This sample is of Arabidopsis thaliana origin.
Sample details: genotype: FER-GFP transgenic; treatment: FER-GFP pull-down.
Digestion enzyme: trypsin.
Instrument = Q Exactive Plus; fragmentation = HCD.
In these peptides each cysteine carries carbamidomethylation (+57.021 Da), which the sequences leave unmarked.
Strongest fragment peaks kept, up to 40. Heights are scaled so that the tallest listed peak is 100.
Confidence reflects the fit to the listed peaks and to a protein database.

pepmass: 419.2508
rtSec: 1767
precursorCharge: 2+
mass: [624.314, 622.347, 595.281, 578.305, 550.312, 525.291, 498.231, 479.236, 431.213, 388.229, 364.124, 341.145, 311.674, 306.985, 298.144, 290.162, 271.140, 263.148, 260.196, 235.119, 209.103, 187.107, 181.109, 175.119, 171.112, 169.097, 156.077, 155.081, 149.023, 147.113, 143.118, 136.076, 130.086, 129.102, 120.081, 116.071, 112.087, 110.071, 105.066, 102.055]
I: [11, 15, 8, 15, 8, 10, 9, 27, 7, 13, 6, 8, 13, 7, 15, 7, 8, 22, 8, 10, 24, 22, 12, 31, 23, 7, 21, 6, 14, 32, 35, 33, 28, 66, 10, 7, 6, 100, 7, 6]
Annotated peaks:
- y1, 147.113
- y2, 260.196
- b2, 209.103
- b5, 479.236
- b6, 578.305
- y1-H2O, 129.102
- y1-NH3, 130.086
- b3-H2O, 290.162
- a2, 181.109
- a6, 550.312
- internal-VGN, 271.140
- H immonium, 110.071
ID: HAVGNVLK
How sure: 95%
Modified residues: none; Chemical formula: C37H64N12O10; Monoisotopic mass: 836.4868 Da; Precursor mass error: +0.3 ppm; Intensity explained: 47%; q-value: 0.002; Measured neutral mass: 836.487 Da; Stretches of unproven order: H1-A2, V3-N5